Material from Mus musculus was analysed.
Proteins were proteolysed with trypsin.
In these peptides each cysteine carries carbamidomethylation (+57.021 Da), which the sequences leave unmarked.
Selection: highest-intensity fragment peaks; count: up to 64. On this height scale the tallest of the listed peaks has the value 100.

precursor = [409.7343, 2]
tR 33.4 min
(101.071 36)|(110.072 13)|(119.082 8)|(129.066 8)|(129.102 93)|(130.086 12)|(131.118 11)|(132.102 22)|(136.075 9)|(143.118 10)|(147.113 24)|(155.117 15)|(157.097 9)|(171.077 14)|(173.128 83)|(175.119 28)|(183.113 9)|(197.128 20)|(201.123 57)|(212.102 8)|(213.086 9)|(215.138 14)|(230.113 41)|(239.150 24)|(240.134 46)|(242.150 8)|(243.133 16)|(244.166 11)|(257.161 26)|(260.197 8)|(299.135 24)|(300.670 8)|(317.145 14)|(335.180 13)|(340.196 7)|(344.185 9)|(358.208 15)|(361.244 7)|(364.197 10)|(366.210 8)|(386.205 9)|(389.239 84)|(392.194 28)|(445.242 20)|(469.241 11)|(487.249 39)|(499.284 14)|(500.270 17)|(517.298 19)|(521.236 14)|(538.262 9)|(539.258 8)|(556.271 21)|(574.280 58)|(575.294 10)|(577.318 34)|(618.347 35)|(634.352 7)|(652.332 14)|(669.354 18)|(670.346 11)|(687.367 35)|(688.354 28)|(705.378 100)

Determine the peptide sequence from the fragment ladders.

The precursor appears at m/z 409.7343 with charge 2+; its neutral mass is 817.454 Da.

Series: y; read from: C-terminus; start: water plus a proton (19.018):
y1 132.102: +113.084 = L/I
y3 389.239: +257.137 = a gap (could be E + K, or R + T, in either order)
y4 517.298: +128.059 = Q
y5 618.347: +101.049 = T
y6 705.378: +87.031 = S
End of the y ladder to MH+: 113.08 = L/I

b series, reading in from the N-terminus, initial value a proton (1.007):
b2 201.123: +200.116 = a gap (could be L/I + S, or T + V, in either order)
b? 687.367: +486.244 = an unassigned stretch
Remainder from the last b ion to MH+ minus water: 113.08 = L/I

These steps get as far as LSTQ[257.137 Da]L, leaving the gaps open. L is written for L/I.

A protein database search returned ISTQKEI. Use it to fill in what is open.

The gap of 257.137 is KE, calculated 257.138.
Peptide mass: 817.455 Da (calculated).

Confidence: 98%
Interpreted peaks: 101.07 immonium Q | 132.10 y1 | 173.13 a2 | 183.11 b2-H2O | 201.12 b2 | 243.13 y2-H2O | 299.14 internal-STQ-H2O | 300.67 y5-H2O²⁺ | 317.15 internal-STQ | 335.18 b6-H2O²⁺ | 340.20 internal-TQK-H2O | 344.19 b6²⁺ | 358.21 internal-TQK | 386.21 internal-QKE | 389.24 y3 | 445.24 internal-STQK | 487.25 internal-TQKE | 499.28 y4-H2O | 500.27 y4-NH3 | 517.30 y4 | 618.35 y5 | 669.35 b6-H2O | 670.35 b6-NH3 | 687.37 b6 | 688.35 y6-NH3 | 705.38 y6